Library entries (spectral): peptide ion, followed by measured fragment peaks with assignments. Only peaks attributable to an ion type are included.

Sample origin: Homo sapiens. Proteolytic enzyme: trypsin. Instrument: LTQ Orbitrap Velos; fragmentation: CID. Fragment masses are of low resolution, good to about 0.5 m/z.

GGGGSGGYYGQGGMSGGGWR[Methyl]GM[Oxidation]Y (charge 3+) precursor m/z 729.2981
428.8	11	y7^2+
457.3	20	y8^2+
500.9	34	y9^2+
528.2	14	b13^2+
556.2	16	y4
575.3	22	b8-H2O
623.5	39	y12^2+
628.4	12	b15-H2O^2+
637.4	27	b15^2+
656.9	30	b16-H2O^2+
685.5	21	b17-H2O^2+
687.6	16	y13^2+
694.6	17	b17^2+
715.8	34	y14^2+
742.5	18	y5
797.7	43	y15^2+
799.5	20	y6
856.5	22	y7
857.5	14	y7 isotope
901.2	100	b20^2+
907.6	10	y17^2+
913.4	34	y8
914.6	13	y8 isotope
929.6	14	b21^2+
936.3	14	y18^2+
941.5	12	b11
1000.5	25	y9
1001.6	13	y9 isotope
1003.2	77	b22^2+
1055.4	16	b13
1186.5	10	b14
Assignment confidence: near certain, 99%